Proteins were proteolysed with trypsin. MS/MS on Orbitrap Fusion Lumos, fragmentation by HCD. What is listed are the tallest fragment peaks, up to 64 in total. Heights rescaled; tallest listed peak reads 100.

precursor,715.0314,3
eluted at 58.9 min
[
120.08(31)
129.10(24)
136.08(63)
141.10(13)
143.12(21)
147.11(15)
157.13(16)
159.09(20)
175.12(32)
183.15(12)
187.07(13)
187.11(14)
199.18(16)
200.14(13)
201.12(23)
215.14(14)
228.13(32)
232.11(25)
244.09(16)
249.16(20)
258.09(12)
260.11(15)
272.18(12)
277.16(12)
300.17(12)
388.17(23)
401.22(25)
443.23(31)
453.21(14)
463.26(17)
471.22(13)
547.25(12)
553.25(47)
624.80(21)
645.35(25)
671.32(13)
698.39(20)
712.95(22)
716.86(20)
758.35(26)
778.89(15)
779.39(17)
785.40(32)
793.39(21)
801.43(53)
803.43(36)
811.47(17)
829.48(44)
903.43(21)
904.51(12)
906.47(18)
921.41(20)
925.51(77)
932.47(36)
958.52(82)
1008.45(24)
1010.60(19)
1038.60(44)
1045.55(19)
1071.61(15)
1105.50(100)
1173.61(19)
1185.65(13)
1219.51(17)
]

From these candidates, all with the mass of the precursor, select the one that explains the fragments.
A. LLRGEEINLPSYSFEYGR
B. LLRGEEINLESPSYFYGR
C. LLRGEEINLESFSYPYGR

A
b and y ions matched: 12 for A, 8 for B and 8 for C.

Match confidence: secure, 99%
Marked peaks:
1105.50 → y9
925.51 → b8
136.08 → immonium Y
801.43 → b14-H2O^2+
553.25 → y9^2+
1038.60 → b9
175.12 → y1
120.08 → immonium F
758.35 → y6
1008.45 → y8
698.39 → b6
921.41 → y7
1010.60 → a9
463.26 → b8^2+
811.47 → b7
199.18 → a2
671.32 → y5